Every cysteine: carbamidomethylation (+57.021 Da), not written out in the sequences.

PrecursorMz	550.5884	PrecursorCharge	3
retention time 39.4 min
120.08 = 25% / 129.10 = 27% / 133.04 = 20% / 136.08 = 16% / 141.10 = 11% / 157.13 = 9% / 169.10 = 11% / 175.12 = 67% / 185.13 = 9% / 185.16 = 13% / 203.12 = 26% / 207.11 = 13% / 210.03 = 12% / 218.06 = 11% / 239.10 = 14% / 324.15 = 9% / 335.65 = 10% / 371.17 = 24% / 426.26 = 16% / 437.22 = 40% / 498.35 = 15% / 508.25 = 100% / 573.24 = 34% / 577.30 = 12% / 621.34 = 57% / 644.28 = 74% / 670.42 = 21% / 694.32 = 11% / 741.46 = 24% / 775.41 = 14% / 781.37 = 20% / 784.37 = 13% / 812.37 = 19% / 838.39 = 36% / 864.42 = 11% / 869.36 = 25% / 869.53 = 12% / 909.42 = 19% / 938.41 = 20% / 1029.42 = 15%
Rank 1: WRDDAPAGCLAFDR, 99%
Mods: only the fixed ones
Formula: C71H104N22O22S
Monoisotopic mass: 1648.7416 Da
Precursor error: +1.1 ppm
Share of listed intensity explained: 66%
Organism: Frankia alni
Neutral mass: 1648.743 Da
What each peak is: [(120.08, "immonium F"), (133.04, "immonium C(cam)"), (141.10, "AP-CO internal"), (157.13, "LA-CO internal"), (169.10, "AP internal"), (175.12, "y1"), (185.13, "LA internal"), (218.06, "GC internal"), (371.17, "b6^2"), (437.22, "y3"), (508.25, "y4"), (573.24, "b4"), (621.34, "y5"), (644.28, "b5"), (781.37, "y6"), (784.37, "a7"), (812.37, "b7"), (838.39, "y7"), (909.42, "y8"), (1029.42, "b9")]

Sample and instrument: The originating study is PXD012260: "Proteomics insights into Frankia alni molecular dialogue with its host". Species: Frankia alni ACN14a. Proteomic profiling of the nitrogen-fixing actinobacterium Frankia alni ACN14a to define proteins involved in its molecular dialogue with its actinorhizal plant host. Recorded for this sample: strain: ACN14a. Protein digestion was performed with trypsin. The instrument in this experiment was Q Exactive.